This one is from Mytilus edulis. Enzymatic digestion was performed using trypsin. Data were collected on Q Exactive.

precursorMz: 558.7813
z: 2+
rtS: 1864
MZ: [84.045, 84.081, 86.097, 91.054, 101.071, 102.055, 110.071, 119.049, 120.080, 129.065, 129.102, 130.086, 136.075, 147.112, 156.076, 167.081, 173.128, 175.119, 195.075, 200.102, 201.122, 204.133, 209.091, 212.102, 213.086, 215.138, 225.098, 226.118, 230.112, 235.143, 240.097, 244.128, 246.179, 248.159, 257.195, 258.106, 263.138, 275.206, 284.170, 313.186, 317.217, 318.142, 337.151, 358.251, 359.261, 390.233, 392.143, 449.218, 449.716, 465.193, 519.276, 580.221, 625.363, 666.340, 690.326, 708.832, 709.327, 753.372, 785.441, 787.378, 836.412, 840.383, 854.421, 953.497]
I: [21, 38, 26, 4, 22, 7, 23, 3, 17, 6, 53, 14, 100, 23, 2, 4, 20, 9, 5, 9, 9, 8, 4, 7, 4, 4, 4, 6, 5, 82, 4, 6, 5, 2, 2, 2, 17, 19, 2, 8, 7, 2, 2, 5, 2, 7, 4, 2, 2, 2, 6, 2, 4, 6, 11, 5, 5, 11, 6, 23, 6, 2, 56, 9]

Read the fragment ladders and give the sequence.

The precursor m/z of 558.7813 at charge 2+ translates to a neutral mass of 1115.548 Da.

y series read C-terminus first; origin at water plus a proton (19.018):
y1 147.112: +128.094 = K
y2 275.206: +128.094 = K
y3 390.233: +115.027 = D
y4 519.276: +129.043 = E
y5 666.340: +147.064 = F
y6 753.372: +87.032 = S
y7 854.421: +101.049 = T
y8 953.497: +99.076 = V
Delta (MH+ - last y): 163.06 = Y

This spectrum was matched to YVTSFEDKK, which has a computed mass of 1115.550 Da.

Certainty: 0.99
Fragment matches:
ion	m/z
y1	147.11
y2	275.21
y3	390.23
y4	519.28
y5	666.34
y6	753.37
y7	854.42
y8	953.50
b2	263.14
y1-H2O	129.10
y1-NH3	130.09
y2-H2O	257.20
y7-H2O	836.41
a2	235.14
int(VT-CO)	173.13
int(VT)	201.12
int(DK)	244.13
int(FED)	392.14
int(TSFE)	465.19
imm(E-H2O)	84.05
imm(K-NH3)	84.08
imm(E)	102.06
imm(F)	120.08
imm(Y)	136.08